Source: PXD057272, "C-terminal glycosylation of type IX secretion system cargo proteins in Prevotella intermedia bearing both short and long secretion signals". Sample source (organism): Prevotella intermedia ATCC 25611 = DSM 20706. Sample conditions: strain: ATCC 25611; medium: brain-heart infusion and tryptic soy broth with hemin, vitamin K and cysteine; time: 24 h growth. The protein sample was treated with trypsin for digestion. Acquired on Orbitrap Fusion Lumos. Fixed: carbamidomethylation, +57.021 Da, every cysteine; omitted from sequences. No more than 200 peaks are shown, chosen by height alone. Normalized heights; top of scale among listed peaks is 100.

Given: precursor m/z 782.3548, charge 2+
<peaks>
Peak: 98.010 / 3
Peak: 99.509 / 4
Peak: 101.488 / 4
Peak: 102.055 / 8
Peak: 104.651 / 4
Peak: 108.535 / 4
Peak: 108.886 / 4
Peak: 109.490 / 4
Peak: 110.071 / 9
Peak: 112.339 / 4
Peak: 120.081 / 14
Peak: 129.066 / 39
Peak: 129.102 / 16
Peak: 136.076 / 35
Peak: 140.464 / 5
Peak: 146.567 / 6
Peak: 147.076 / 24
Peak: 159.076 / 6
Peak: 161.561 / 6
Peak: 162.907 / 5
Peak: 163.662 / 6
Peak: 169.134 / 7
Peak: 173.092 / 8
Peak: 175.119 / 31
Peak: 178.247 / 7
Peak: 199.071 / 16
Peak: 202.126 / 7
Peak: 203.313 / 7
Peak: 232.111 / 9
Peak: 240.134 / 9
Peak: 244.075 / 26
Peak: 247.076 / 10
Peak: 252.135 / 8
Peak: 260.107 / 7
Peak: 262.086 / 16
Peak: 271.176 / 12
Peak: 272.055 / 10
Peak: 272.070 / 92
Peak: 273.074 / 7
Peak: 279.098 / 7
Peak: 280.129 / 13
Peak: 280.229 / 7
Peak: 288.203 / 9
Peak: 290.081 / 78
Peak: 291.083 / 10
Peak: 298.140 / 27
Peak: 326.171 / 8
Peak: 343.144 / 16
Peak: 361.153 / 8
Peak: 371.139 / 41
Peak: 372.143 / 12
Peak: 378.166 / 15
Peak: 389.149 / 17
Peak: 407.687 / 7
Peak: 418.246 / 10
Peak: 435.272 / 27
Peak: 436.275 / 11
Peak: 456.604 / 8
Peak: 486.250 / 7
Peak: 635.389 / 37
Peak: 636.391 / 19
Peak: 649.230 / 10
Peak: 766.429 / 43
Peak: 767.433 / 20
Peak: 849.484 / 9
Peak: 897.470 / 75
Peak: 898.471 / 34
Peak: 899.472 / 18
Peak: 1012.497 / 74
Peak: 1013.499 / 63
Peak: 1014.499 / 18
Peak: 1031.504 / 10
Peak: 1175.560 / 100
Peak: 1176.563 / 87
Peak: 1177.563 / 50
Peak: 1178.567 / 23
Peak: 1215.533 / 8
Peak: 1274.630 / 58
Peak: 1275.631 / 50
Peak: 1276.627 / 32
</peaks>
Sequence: ECVYDMMSIFLR
Reliability: 99%
Mods: only the fixed ones; Mass error: +1.2 ppm; Share of listed intensity explained: 77%; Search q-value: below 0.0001; Precursor neutral mass: 1562.695 Da; Residues the ladder does not order: E1-C2, S8-I9
Labelled peaks:
mz,ion
175.119,y1
288.203,y2
435.272,y3
635.389,y5
766.429,y6
897.470,y7
1012.497,y8
1175.560,y9
1274.630,y10
290.081,b2
389.149,b3
271.176,y2-NH3
418.246,y3-NH3
272.070,b2-H2O
371.139,b3-H2O
649.230,b5-H2O
102.055,a1
262.086,a2
361.153,a3
232.111,internal-CV-CO
247.076,internal-DM
260.107,internal-CV
279.098,internal-YD
378.166,internal-VYD
120.081,immonium F
136.076,immonium Y
273.074,b2-H2O M+1
291.083,b2 M+1
372.143,b3-H2O M+1
436.275,y3 M+1
636.391,y5 M+1
767.433,y6 M+1
898.471,y7 M+1
899.472,y7 M+2
1013.499,y8 M+1
1014.499,y8 M+2
1176.563,y9 M+1
1177.563,y9 M+2
1178.567,y9 M+3
1275.631,y10 M+1
1276.627,y10 M+2